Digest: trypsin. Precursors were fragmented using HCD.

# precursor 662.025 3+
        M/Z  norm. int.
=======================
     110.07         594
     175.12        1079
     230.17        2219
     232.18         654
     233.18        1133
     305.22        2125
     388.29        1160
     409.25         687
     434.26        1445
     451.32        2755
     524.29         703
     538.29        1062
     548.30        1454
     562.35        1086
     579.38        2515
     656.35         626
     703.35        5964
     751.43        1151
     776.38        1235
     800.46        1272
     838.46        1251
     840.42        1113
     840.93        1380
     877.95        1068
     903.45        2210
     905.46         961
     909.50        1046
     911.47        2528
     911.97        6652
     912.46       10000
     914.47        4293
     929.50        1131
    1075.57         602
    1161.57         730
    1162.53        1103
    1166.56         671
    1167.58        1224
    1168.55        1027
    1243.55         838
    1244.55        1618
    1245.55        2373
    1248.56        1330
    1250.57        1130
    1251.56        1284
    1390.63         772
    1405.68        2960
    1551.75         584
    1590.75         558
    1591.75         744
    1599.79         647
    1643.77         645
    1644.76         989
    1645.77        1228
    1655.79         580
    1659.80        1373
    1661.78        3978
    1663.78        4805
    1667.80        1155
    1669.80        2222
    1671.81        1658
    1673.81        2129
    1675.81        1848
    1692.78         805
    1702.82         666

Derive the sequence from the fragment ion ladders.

The precursor is at m/z 662.025, its charge is 3+, and its neutral mass is 1983.053 Da.

y ladder (C-terminus first), start = water + proton (19.018):
y1 451.32: +432.30 = K(+304.21)
y2 579.38: +128.06 = Q
y4 751.43: +172.05 = a gap that could be D + G
y5 838.46: +87.03 = S
y6 909.50: +71.04 = A
y8 1167.58: +258.08 = maybe E + E
From: last y ion; to: whole peptide (MH+); difference: 816.48 = an unread stretch

Starting from a proton (1.007), the b series reads from the N-terminus:
b1 434.26: +433.25 = E with the terminal +304.21
b2 548.30: +114.04 = N
b(n) 1075.57: +527.27 = an unread stretch
b(n) 1405.68: +330.11 = an unread stretch
Beyond the last b ion, up to the whole peptide (MH+, less water): 560.37 = a gap that could be K(+304.21) + Q

Between the cleavages of b 548.30 and y 1167.58, by the precursor mass: 269.19 = a gap that could be L/I + R

Reading, N- to C-terminus: [TMTpro]-EN{269.19}{258.08}AS{172.05}QK[TMTpro] (unresolved stretches are given as masses).

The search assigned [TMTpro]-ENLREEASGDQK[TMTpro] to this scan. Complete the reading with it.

Gap 269.19 -> LR (269.185)
Gap 258.08 -> EE (258.085)
Gap 172.05 -> GD (172.048)
Whole peptide: calculated 1983.052 Da, measured 1983.053.

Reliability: 99%
Fragment ions:
  305.22 intact tag
  409.25 b4++
  434.26 b1
  451.32 y1
  538.29 b6++
  548.30 b2
  562.35 y2-NH3
  579.38 y2
  656.35 p-NH3+++
  703.35 b10++
  751.43 y4
  800.46 b4-NH3
  838.46 y5
  909.50 y6
  929.50 b5-NH3
  1075.57 b6
  1167.58 y8
  1405.68 b10